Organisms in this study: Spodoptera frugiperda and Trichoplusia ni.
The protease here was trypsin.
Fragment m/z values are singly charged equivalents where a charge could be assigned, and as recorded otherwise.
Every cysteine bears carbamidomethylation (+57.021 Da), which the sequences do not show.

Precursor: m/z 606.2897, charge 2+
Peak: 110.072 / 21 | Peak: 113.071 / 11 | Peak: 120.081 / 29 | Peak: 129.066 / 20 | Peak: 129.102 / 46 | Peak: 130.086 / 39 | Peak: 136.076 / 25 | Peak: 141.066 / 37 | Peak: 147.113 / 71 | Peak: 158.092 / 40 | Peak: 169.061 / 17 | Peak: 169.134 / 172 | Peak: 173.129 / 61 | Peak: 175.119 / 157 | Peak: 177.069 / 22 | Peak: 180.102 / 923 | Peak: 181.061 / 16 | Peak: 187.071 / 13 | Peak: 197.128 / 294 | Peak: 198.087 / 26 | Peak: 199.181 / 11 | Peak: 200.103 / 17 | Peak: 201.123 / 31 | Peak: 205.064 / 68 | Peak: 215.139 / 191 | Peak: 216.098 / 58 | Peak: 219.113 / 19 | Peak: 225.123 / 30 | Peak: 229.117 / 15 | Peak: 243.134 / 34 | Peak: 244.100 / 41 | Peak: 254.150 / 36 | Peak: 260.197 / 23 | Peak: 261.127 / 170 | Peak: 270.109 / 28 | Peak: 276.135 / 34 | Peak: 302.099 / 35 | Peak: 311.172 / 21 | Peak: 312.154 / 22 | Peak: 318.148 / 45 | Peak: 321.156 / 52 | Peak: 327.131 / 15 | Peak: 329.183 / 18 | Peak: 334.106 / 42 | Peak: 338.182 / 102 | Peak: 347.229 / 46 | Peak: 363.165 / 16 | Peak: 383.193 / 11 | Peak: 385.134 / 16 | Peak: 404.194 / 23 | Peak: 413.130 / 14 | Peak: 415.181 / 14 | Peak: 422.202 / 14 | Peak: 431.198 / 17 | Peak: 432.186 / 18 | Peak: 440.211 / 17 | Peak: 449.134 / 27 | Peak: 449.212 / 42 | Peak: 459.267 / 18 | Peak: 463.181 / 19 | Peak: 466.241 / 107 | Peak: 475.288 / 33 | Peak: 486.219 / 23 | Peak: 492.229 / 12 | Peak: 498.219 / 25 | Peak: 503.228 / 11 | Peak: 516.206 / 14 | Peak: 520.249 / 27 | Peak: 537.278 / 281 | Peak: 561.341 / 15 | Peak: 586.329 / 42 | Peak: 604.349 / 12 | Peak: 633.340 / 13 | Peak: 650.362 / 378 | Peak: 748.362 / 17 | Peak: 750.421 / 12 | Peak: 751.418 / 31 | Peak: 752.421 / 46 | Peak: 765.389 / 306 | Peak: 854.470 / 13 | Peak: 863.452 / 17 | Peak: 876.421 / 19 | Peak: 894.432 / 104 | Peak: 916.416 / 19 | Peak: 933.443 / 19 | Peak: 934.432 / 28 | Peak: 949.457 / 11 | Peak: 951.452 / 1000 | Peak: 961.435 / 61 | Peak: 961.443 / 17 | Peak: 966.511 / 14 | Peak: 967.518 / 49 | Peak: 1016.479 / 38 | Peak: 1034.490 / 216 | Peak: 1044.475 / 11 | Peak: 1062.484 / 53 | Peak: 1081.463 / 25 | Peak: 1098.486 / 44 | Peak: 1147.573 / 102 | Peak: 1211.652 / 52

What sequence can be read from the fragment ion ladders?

Given a precursor m/z of 606.2897 and a charge of 2+, the neutral mass equals 1210.565 Da.

Here is the y series, read from the C-terminus and starting from water plus a proton (19.018):
y1 175.119: +156.101 = R
y2 338.182: +163.063 = Y
y3 466.241: +128.059 = Q
y4 537.278: +71.037 = A
y5 650.362: +113.084 = L/I
y6 765.389: +115.027 = D
y7 894.432: +129.043 = E
y8 951.452: +57.020 = G
y9 1098.486: +147.034 = M(+15.99)
Intact peptide (MH+) less the final y ion: 113.09 = L/I

With a proton (1.007) as the starting point, the b ladder from the N-terminus reads:
b2 261.127: +260.120 = maybe L/I + M(+15.99), or P + Y; order not shown
b3 318.148: +57.021 = G

Match: LM(ox)GEDLAQYR, calculated mass 1210.565 Da. The ladders do not distinguish L from I.

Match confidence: confident
Interpreted peaks: 136.08: immonium Y | 158.09: y1-NH3 | 169.06: internal-GE-H2O | 175.12: y1 | 177.07: internal-M(ox)G-CO | 187.07: internal-GE | 197.13: b2-CH4SO | 200.10: internal-AQ | 201.12: internal-DL-CO | 205.06: internal-M(ox)G | 229.12: internal-DL | 254.15: b3-CH4SO | 261.13: b2 | 302.10: internal-GED | 318.15: b3 | 321.16: y2-NH3 | 334.11: internal-M(ox)GE | 338.18: y2 | 363.17: internal-AQY | 383.19: b4-CH4SO | 415.18: internal-GEDL | 449.13: internal-M(ox)GED | 449.21: y3-NH3 | 466.24: y3 | 498.22: b5-CH4SO | 520.25: y4-NH3 | 537.28: y4 | 633.34: y5-NH3 | 650.36: y5 | 748.36: y6-NH3 | 765.39: y6 | 876.42: y7-H2O | 894.43: y7 | 933.44: y8-H2O | 934.43: y8-NH3 | 951.45: y8 | 1034.49: y9-CH4SO | 1081.46: y9-NH3 | 1098.49: y9